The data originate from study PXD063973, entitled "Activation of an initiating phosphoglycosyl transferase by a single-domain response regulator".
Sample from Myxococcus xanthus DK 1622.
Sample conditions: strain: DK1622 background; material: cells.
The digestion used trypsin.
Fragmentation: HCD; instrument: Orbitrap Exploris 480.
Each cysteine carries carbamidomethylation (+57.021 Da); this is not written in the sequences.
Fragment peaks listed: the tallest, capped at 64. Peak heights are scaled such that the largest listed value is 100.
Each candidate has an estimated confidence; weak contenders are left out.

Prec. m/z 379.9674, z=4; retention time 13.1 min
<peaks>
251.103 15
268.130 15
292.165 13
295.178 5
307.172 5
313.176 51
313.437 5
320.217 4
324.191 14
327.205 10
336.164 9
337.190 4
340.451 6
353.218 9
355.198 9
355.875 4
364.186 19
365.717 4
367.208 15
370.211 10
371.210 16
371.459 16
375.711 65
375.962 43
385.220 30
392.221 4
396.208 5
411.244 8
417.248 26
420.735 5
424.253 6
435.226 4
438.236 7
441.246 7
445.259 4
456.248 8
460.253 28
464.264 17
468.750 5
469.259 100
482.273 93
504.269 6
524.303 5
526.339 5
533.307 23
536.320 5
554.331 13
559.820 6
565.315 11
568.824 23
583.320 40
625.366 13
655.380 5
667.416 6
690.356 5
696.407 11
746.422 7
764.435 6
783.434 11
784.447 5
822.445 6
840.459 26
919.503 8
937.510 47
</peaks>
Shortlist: {"GQ[Ammonia-loss]VLAKPGSITPHTK": "70%", "another sequence or form": "30%"}
Matched peaks:
y3+ +HTK: 385.220
y4+ +P: 482.273
y5+ +T: 583.320
y5++: 292.165
y6+ +I: 696.407
y7+ +S: 783.434
y7++: 392.221
y8+ +G: 840.459
y8++: 420.735
y9+ +P: 937.510
y9++: 469.259
y9+++: 313.176
y10++ +K: 533.307
y10+++: 355.875
y11++ +A: 568.824
y12++ +L: 625.366
y12+++: 417.248
b3+ +GQ[Ammonia-loss]V: 268.130
y3-H2O+: 367.208
y4-H2O+: 464.264
y5-H2O+: 565.315
y8-H2O+: 822.445
y9-H2O+: 919.503
y9-H2O++: 460.253
y10-H2O++: 524.303
y11-H2O++: 559.820
b3-NH3+: 251.103
b4-NH3+: 364.186
b5-NH3+: 435.226
precursor-NH3++++: 375.711
Q[Ammonia-loss]VL internal: 324.191
PGSI internal: 355.198
KPGS internal: 370.211
PGSIT internal: 456.248
precursor-NH3++++ isotope: 375.962